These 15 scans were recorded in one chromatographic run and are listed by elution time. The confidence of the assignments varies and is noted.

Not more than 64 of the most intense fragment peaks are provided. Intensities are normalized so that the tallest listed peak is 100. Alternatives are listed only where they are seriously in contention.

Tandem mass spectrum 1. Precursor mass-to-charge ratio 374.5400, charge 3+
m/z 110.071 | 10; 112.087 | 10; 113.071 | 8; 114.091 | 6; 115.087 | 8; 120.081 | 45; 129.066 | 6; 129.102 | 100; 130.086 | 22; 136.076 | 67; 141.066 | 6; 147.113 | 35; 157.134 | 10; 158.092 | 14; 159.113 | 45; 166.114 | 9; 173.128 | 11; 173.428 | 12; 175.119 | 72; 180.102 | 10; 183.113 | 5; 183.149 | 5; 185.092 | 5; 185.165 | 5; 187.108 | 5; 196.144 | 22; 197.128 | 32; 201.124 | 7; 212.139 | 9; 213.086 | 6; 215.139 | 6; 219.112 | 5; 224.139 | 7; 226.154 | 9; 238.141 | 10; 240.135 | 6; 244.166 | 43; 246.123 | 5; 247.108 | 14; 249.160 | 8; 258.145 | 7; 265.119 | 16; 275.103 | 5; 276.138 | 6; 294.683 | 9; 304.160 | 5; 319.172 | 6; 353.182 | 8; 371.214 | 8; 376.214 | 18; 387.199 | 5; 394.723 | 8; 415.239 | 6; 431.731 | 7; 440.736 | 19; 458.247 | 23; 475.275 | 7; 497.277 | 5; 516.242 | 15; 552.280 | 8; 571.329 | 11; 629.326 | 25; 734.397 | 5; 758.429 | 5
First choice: QLEYLSGRR (prob. 99%)
Assignments: {"y1 +R": 175.119, "y2++ +R": 166.114, "y4 +SG": 475.275, "y4++": 238.141, "y5++ +L": 294.683, "y6++ +Y": 376.214, "y7++ +E": 440.736, "y8++ +L": 497.277, "y1-NH3": 158.092, "y3-NH3": 371.214, "y4-NH3": 458.247, "y5-NH3": 571.329, "y6-NH3": 734.397, "y7-H2O++": 431.731, "b2-H2O": 224.139, "b3-H2O": 353.182, "b4-H2O": 516.242, "b5-H2O": 629.326, "int. LSG-H2O": 240.135, "int. LSG": 258.145, "imm R-NH3": 112.087, "imm Y": 136.076}

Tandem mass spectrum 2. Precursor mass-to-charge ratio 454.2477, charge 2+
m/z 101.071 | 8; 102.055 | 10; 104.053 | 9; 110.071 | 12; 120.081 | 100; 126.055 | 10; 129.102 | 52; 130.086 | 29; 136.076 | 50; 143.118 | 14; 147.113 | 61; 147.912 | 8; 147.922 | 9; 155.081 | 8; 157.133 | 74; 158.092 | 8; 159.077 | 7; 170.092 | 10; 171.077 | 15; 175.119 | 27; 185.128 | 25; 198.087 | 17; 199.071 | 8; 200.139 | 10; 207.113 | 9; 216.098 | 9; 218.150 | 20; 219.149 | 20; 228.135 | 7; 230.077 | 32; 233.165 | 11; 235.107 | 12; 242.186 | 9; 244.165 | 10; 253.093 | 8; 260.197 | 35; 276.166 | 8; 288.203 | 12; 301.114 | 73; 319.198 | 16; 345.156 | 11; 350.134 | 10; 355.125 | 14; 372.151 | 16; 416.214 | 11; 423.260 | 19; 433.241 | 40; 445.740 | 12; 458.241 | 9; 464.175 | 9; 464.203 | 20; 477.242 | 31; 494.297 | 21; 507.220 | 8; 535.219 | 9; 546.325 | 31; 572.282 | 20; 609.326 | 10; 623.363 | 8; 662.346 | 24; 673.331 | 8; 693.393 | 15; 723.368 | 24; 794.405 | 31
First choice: LANDAYLK (prob. 99%)
Assignments: {"y1 +K": 147.113, "y2 +L": 260.197, "y3 +Y": 423.260, "y4 +A": 494.297, "y5 +D": 609.326, "y6 +N": 723.368, "y7 +A": 794.405, "b2 +LA": 185.128, "y1-H2O": 129.102, "y1-NH3": 130.086, "y2-H2O": 242.186, "a2": 157.133, "int. AND": 301.114, "int. DAY": 350.134, "int. ANDA": 372.151, "int. NDAY": 464.175, "imm Y": 136.076}

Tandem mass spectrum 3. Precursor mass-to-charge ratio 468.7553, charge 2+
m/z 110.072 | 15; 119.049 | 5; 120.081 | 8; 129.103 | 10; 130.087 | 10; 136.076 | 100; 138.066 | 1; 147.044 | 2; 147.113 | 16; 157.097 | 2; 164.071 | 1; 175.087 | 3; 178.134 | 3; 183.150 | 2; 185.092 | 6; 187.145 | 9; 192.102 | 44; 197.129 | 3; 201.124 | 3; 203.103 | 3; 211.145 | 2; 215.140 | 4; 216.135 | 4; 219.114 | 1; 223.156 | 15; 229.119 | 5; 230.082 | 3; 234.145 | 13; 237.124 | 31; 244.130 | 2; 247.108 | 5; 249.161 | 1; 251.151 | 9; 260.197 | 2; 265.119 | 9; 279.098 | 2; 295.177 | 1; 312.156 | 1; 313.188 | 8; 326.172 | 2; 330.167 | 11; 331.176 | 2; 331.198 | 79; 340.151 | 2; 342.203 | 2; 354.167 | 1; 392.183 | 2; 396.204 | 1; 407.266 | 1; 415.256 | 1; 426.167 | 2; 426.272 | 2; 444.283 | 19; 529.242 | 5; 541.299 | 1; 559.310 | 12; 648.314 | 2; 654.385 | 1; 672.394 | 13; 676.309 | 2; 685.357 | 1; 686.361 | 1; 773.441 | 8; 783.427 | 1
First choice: DITYLPSK (prob. 90%)
Assignments: {"y1 +K": 147.113, "y2 +S": 234.145, "y3 +P": 331.198, "y4 +L": 444.283, "b2 +DI": 229.119, "b3 +T": 330.167, "y1-H2O": 129.103, "y1-NH3": 130.087, "y2-H2O": 216.135, "y3-H2O": 313.188, "y4-H2O": 426.272, "b3-H2O": 312.156, "b6-H2O": 685.357, "a2": 201.124, "int. PS-CO": 157.097, "int. LP-CO": 183.150, "int. PS": 185.092, "int. IT-CO": 187.145, "int. IT-H2O": 197.129, "int. LP": 211.145, "int. IT": 215.140, "int. TY-CO": 237.124, "int. TY-H2O": 247.108, "int. TY": 265.119, "imm Y": 136.076}

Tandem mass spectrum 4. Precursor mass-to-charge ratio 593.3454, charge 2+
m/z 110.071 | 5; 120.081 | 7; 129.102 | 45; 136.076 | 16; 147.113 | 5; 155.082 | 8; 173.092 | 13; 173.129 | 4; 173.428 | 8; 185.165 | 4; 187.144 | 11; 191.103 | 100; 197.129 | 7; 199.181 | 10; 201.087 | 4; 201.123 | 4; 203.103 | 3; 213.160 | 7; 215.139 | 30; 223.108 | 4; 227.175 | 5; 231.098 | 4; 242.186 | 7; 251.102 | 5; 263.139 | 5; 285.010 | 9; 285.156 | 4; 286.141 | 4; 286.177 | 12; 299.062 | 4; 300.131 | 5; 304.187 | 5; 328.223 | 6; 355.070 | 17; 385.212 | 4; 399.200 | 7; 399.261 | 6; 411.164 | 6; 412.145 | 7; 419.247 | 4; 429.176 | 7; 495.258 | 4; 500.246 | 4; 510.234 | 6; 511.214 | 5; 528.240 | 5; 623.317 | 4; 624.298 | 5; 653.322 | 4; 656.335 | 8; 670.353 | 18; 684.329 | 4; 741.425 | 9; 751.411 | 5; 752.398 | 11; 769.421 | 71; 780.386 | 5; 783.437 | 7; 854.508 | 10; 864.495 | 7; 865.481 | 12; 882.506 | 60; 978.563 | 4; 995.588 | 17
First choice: IKENGGAVLLTA (prob. 90%)
Assignments: {"y2 +TA": 191.103, "y3 +L": 304.187, "b2 +IK": 242.186, "b7": 670.353, "b8 +V": 769.421, "b8++": 385.212, "b9 +L": 882.506, "b10 +L": 995.588, "y2-H2O": 173.092, "y3-H2O": 286.177, "y4-H2O": 399.261, "b7-NH3": 653.322, "b8-H2O": 751.411, "b8-NH3": 752.398, "b9-H2O": 864.495, "b9-NH3": 865.481, "b10-NH3": 978.563, "a8": 741.425, "a9": 854.508, "int. VL-CO": 185.165, "int. LT-CO": 187.144, "int. LT-H2O": 197.129, "int. LL-CO": 199.181, "int. VL": 213.160, "int. LT": 215.139, "int. LL": 227.175, "int. GGAV": 285.156, "int. NGGA": 300.131, "int. LLT": 328.223}

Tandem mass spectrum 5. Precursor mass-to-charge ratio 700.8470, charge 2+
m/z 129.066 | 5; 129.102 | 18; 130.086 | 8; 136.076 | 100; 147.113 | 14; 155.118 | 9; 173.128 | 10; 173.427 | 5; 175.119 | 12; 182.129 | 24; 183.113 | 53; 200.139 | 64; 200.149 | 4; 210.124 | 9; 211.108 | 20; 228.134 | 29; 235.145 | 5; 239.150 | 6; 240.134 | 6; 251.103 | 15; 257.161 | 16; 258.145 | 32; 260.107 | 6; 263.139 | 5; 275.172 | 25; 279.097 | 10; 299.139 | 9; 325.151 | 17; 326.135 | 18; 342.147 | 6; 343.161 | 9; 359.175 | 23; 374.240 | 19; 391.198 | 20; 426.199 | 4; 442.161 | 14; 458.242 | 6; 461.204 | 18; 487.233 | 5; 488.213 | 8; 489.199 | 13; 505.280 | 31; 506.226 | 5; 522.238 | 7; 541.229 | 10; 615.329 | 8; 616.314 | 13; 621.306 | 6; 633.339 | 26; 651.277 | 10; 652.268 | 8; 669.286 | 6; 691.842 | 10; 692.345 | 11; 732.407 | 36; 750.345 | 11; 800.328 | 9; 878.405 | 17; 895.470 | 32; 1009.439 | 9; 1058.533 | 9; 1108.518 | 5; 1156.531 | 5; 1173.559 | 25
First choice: QVDYFVQM(ox)VQK (prob. 95%)
Assignments: {"y1 +K": 147.113, "y2 +Q": 275.172, "y3 +V": 374.240, "y7": 895.470, "y8 +Y": 1058.533, "y9 +D": 1173.559, "b2 +QV": 228.134, "b3 +D": 343.161, "b4 +Y": 506.226, "y1-H2O": 129.102, "y1-NH3": 130.086, "y2-H2O": 257.161, "y2-NH3": 258.145, "y9-NH3": 1156.531, "b2-H2O": 210.124, "b2-NH3": 211.108, "b3-H2O": 325.151, "b3-NH3": 326.135, "b4-H2O": 488.213, "b4-NH3": 489.199, "b8-H2O": 1009.439, "b9-H2O": 1108.518, "a2": 200.139, "p-H2O++": 691.842, "int. DY-CO": 251.103, "int. DY": 279.097, "int. FVQM(ox)": 522.238, "imm Y": 136.076, "p-H2O++ iso1": 692.345}

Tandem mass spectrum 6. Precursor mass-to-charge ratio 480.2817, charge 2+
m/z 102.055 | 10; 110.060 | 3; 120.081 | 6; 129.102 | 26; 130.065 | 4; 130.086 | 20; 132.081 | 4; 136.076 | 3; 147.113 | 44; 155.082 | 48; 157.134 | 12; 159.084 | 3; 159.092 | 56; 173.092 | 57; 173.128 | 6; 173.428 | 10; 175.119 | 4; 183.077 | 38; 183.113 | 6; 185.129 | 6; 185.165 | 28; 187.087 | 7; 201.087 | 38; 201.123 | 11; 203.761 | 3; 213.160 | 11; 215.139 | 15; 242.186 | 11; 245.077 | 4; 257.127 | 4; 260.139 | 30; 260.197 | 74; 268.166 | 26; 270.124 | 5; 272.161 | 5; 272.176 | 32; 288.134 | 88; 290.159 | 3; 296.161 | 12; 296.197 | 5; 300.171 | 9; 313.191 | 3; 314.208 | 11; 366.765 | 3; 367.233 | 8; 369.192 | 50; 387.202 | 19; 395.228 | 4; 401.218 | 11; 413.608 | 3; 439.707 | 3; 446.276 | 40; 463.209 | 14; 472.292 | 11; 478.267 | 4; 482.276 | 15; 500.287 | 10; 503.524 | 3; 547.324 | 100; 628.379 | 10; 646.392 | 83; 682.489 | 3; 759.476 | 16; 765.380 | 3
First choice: EAIVTWIK (prob. 98%)
Assignments: {"y1 +K": 147.113, "y2 +I": 260.197, "y3 +W": 446.276, "y4 +T": 547.324, "y5 +V": 646.392, "y6 +I": 759.476, "b2 +EA": 201.087, "y1-H2O": 129.102, "y1-NH3": 130.086, "y2-H2O": 242.186, "y5-H2O": 628.379, "b2-H2O": 183.077, "b3-H2O": 296.161, "b4-H2O": 395.228, "a1": 102.055, "a2": 173.092, "int. AI-CO": 157.134, "int. VT-CO": 173.128, "int. VT-H2O": 183.113, "int. AI": 185.129, "int. IV-CO": 185.165, "int. VT": 201.123, "int. IV": 213.160, "int. TW-CO": 260.139, "int. TW-H2O": 270.124, "int. WI-CO": 272.176, "int. TW": 288.134, "int. IVT-H2O": 296.197, "int. WI": 300.171, "int. IVT": 314.208, "int. VTW-H2O": 369.192, "int. VTW": 387.202, "int. TWI": 401.218, "int. IVTW": 500.287, "imm W": 159.092}

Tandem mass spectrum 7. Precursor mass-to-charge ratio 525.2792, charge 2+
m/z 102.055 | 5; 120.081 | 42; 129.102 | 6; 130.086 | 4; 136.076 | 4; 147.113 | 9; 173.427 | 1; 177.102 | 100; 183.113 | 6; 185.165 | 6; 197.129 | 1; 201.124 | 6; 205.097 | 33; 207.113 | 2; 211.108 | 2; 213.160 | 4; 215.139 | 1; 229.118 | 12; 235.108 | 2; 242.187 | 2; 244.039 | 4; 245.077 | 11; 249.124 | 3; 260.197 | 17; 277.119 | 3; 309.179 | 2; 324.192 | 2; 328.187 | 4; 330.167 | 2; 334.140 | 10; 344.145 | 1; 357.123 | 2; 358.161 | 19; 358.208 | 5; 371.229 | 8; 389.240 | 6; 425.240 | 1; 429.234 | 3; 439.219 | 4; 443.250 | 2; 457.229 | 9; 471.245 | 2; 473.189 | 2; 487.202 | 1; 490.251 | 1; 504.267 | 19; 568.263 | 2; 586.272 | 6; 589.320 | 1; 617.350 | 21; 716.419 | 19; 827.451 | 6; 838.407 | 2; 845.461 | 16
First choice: GFEVIDEIK (prob. 98%)
Assignments: {"y1 +K": 147.113, "y2 +I": 260.197, "y3 +E": 389.240, "y4 +D": 504.267, "y5 +I": 617.350, "y5++": 309.179, "y6 +V": 716.419, "y7 +E": 845.461, "b2 +GF": 205.097, "b3 +E": 334.140, "y1-H2O": 129.102, "y1-NH3": 130.086, "y2-H2O": 242.187, "y3-H2O": 371.229, "y7-H2O": 827.451, "a2": 177.102, "int. VI-CO": 185.165, "int. EV-CO": 201.124, "int. EV-H2O": 211.108, "int. VI": 213.160, "int. EV": 229.118, "int. DE": 245.077, "int. FE-CO": 249.124, "int. FE": 277.119, "int. VID": 328.187, "int. IDE": 358.161, "int. EVID": 457.229, "int. IDEI": 471.245, "imm E": 102.055, "imm F": 120.081}

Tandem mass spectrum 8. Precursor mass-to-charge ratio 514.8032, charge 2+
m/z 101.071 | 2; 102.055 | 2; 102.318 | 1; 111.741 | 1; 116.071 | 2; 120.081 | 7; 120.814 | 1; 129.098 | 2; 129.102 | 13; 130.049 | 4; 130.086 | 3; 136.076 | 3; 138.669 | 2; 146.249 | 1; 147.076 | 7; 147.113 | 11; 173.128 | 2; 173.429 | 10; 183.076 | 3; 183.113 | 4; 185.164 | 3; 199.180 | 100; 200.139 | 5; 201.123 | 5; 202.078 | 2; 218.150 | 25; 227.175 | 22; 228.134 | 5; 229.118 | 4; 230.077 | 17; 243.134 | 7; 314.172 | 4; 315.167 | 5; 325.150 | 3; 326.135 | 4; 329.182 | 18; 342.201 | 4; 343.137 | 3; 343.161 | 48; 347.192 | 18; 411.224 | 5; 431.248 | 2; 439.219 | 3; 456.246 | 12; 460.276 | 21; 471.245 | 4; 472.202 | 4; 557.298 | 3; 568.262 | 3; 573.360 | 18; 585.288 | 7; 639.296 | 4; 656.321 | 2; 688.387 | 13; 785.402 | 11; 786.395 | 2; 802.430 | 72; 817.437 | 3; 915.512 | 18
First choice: LLNDLLEAK (prob. 99%)
Assignments: {"y1 +K": 147.113, "y2 +A": 218.150, "y3 +E": 347.192, "y4 +L": 460.276, "y5 +L": 573.360, "y6 +D": 688.387, "y7 +N": 802.430, "y8 +L": 915.512, "b2 +LL": 227.175, "b4 +ND": 456.246, "y1-H2O": 129.102, "y1-NH3": 130.086, "y2-H2O": 200.139, "y2-NH3": 201.123, "y3-H2O": 329.182, "y7-NH3": 785.402, "b4-NH3": 439.219, "a2": 199.180, "int. LN": 228.134, "int. DL": 229.118, "int. ND": 230.077, "int. LE": 243.134, "int. LEA": 314.172, "int. DLL": 342.201, "int. LND": 343.161, "int. DLLE": 471.245, "imm E": 102.055}

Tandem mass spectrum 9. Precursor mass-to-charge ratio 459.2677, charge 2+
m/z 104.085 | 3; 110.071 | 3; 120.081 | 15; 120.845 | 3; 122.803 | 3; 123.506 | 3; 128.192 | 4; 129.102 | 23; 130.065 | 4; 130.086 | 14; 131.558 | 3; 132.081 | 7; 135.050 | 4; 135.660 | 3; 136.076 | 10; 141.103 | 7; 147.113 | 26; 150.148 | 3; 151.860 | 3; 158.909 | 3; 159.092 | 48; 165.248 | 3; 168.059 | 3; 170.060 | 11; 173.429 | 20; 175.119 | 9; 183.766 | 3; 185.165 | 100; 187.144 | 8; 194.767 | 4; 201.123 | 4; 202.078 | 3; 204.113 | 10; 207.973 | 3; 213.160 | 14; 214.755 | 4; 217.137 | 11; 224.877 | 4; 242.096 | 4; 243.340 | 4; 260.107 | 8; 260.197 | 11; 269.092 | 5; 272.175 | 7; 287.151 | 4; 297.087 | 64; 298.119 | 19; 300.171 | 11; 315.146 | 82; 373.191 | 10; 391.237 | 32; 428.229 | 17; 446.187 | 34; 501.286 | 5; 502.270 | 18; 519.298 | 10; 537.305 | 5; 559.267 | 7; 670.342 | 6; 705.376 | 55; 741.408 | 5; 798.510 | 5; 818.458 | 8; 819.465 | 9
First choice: VIWQMIK (prob. 98%)
Assignments: {"y1 +K": 147.113, "y2 +I": 260.197, "y3 +M": 391.237, "y4 +Q": 519.298, "y5 +W": 705.376, "y6 +I": 818.458, "b2 +VI": 213.160, "y1-H2O": 129.102, "y1-NH3": 130.086, "y4-H2O": 501.286, "y4-NH3": 502.270, "a2": 185.165, "int. QMI": 373.191, "int. IWQ": 428.229, "int. WQM": 446.187, "int. IWQM": 559.267, "imm W": 159.092, "y6 iso1": 819.465}

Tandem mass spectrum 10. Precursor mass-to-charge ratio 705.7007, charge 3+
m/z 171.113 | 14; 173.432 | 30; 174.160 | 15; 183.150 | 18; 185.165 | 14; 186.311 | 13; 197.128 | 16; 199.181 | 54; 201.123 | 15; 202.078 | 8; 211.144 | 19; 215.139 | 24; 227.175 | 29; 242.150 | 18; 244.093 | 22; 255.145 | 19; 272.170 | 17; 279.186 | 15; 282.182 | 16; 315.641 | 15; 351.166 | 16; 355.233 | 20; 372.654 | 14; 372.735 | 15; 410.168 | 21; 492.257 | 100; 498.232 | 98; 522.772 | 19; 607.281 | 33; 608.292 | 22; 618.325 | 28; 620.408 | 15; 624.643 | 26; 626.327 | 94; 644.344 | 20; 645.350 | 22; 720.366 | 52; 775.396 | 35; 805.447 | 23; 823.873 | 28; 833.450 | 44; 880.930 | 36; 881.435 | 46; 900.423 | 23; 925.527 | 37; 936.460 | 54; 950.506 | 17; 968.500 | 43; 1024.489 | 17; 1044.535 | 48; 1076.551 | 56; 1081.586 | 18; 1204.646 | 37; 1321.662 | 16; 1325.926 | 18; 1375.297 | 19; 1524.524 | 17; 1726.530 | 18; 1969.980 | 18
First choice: LLQPDSQEKGWLLDGYPR (prob. 99%)
Assignments: {"y2 +PR": 272.170, "y4 +GY": 492.257, "y5 +D": 607.281, "y6 +L": 720.366, "y7 +L": 833.450, "y9 +GW": 1076.551, "y10 +K": 1204.646, "y15++": 880.930, "b2 +LL": 227.175, "b3 +Q": 355.233, "y2-NH3": 255.145, "a2": 199.181, "y15++ iso1": 881.435}

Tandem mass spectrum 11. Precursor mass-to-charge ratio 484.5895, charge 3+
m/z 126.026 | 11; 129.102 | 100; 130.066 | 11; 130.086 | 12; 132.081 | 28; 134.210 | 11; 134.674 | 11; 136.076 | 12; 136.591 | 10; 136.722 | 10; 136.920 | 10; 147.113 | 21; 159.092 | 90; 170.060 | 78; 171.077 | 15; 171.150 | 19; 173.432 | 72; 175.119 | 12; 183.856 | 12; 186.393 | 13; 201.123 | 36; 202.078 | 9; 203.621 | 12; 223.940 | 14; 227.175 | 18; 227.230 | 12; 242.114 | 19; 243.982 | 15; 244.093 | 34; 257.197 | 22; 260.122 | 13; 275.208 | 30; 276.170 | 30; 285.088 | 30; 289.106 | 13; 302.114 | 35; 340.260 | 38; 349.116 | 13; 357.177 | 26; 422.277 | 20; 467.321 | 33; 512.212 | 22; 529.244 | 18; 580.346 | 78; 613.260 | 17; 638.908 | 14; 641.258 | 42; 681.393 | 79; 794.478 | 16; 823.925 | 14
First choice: WDINELTSAFKK (prob. 99%)
Assignments: {"y1 +K": 147.113, "y2 +K": 275.208, "y3 +F": 422.277, "y5 +SA": 580.346, "y6 +T": 681.393, "y7 +L": 794.478, "b2 +WD": 302.114, "b4 +IN": 529.244, "y1-H2O": 129.102, "y1-NH3": 130.086, "y2-H2O": 257.197, "b4-NH3": 512.212, "b5-NH3": 641.258, "int. TSA-H2O": 242.114, "int. TSA": 260.122, "int. INE": 357.177, "imm W": 159.092}

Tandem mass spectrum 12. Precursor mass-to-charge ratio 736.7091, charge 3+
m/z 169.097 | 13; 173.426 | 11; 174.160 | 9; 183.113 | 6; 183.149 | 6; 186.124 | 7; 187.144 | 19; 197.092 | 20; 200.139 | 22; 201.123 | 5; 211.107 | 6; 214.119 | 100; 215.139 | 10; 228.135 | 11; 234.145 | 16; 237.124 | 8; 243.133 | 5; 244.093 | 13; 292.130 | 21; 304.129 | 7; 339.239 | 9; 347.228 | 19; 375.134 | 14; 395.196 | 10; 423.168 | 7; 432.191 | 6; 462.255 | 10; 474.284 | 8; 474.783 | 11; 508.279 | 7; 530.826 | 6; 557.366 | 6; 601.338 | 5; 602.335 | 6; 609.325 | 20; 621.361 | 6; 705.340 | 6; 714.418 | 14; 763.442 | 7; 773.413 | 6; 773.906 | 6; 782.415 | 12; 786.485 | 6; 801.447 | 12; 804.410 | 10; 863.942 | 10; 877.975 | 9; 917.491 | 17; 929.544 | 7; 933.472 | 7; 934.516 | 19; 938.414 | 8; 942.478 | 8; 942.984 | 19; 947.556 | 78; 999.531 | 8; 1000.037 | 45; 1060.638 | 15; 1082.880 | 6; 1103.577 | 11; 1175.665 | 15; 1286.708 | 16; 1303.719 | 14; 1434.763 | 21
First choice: LSDIDGDGM(ox)LDINEFALLIK (prob. 75%) or anything else (prob. 25%)
Assignments: {"y3++ +LIK": 187.144, "y8": 947.556, "y8++": 474.284, "y9 +I": 1060.638, "y9++": 530.826, "y10 +D": 1175.665, "b2 +LS": 201.123, "y8-H2O": 929.544, "b2-H2O": 183.113}

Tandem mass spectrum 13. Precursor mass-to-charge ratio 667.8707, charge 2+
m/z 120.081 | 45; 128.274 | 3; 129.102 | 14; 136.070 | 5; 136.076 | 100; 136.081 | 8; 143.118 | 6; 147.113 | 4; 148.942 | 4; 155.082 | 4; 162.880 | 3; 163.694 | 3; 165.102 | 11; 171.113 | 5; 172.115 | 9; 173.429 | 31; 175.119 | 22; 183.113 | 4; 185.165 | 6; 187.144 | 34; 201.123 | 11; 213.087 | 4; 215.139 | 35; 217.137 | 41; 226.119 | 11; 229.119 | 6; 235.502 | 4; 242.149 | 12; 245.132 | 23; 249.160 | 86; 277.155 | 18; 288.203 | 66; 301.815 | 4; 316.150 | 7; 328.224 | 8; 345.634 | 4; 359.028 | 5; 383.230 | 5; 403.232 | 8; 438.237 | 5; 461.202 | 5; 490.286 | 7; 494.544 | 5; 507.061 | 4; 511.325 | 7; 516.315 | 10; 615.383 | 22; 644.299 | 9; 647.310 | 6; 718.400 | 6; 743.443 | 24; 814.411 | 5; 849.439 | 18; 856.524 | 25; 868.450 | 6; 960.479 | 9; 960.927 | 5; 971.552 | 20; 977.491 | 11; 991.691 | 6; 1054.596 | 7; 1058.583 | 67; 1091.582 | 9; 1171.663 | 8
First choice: YLSDLQVLDLR (prob. 99%)
Assignments: {"y1 +R": 175.119, "y2 +L": 288.203, "y3 +D": 403.232, "y4 +L": 516.315, "y5 +V": 615.383, "y6 +Q": 743.443, "y7 +L": 856.524, "y8 +D": 971.552, "y9 +S": 1058.583, "y10 +L": 1171.663, "b2 +YL": 277.155, "b4-H2O": 461.202, "a2": 249.160, "int. LS-H2O": 183.113, "int. LS": 201.123, "int. DL": 229.119, "int. LQ": 242.149, "int. LSD": 316.150, "imm Y": 136.076}

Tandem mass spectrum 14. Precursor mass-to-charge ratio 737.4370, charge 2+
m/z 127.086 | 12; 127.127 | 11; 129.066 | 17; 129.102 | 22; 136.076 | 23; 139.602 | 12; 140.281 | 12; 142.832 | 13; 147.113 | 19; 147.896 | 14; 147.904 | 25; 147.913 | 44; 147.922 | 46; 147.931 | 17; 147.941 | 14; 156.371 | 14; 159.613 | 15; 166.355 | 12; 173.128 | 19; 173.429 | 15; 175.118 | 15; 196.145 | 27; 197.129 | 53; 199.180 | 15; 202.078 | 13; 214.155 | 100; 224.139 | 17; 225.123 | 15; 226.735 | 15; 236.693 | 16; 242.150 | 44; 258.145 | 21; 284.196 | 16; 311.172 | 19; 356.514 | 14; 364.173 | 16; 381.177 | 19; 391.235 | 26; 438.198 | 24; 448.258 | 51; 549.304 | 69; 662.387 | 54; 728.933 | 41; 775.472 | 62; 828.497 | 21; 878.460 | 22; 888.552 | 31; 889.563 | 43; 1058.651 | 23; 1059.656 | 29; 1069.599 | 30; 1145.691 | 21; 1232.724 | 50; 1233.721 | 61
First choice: QLSSGLLLITGPFK (prob. 99%)
Assignments: {"y1 +K": 147.113, "y3 +PF": 391.235, "y4 +G": 448.258, "y5 +T": 549.304, "y6 +I": 662.387, "y7 +L": 775.472, "y8 +L": 888.552, "y10 +GL": 1058.651, "y11 +S": 1145.691, "y12 +S": 1232.724, "b2 +QL": 242.150, "y1-H2O": 129.102, "b2-H2O": 224.139, "b2-NH3": 225.123, "b3-H2O": 311.172, "a2": 214.155, "int. SGL": 258.145, "int. GLL": 284.196, "y10 iso1": 1059.656, "y12 iso1": 1233.721}

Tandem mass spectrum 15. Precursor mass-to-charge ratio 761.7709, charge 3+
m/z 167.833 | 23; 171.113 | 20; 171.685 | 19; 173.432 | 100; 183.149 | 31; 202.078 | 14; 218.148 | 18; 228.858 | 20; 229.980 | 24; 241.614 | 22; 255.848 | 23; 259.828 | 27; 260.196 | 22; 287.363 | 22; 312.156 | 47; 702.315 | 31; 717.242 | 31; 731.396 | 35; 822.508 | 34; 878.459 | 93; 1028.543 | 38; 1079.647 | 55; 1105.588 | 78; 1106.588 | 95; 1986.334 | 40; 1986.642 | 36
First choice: VKPDVLLGLSGVGGIFNEEVLK (prob. 90%)
Assignments: {"y2 +LK": 260.196, "y6": 731.396, "y7 +F": 878.459, "y10 +GGI": 1105.588, "b8": 822.508, "b11 +LSG": 1079.647, "int. PDV": 312.156, "y10 iso1": 1106.588}

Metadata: Proteins were digested with trypsin. Spectra were recorded on Orbitrap Fusion using HCD fragmentation.